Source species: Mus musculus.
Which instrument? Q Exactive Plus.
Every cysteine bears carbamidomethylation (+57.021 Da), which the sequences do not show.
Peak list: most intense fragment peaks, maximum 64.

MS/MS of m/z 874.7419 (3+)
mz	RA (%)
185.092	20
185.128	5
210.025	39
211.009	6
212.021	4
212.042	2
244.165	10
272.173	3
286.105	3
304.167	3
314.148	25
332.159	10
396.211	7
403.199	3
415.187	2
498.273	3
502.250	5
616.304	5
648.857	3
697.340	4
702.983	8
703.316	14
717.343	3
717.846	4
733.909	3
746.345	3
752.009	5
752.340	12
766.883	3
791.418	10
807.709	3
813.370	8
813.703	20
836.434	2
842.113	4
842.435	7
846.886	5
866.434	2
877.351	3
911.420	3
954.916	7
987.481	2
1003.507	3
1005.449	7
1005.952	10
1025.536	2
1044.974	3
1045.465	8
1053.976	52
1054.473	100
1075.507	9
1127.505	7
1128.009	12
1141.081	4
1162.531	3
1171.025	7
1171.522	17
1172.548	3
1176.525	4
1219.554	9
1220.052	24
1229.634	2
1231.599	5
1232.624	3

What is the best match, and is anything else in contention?
ALPSFPTSECVSDVEPDTREMVR
Est. probability: 0.99

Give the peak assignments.
185.128	b2
314.148	internal PSF-H2O
332.159	internal PSF
396.211	y6(2+)
415.187	internal PTSE
498.273	b5-H2O
502.250	y8(2+)
616.304	y10(2+)
717.343	y12(2+)
717.846	y12(2+)+i
766.883	y13(2+)
791.418	y6
813.370	y21(3+)
813.703	y21(3+)+i
846.886	y14(2+)
911.420	y15(2+)
954.916	y16(2+)
1003.507	y8
1005.449	y17(2+)
1005.952	y17(2+)+i
1044.974	b19(2+)
1045.465	y18-NH3(2+)
1053.976	y18(2+)
1054.473	y18(2+)+i
1127.505	y19(2+)
1128.009	y19(2+)+i
1162.531	y20-NH3(2+)
1171.025	y20(2+)
1171.522	b11-H2O
1219.554	y21(2+)
1220.052	y21(2+)+i
1231.599	y10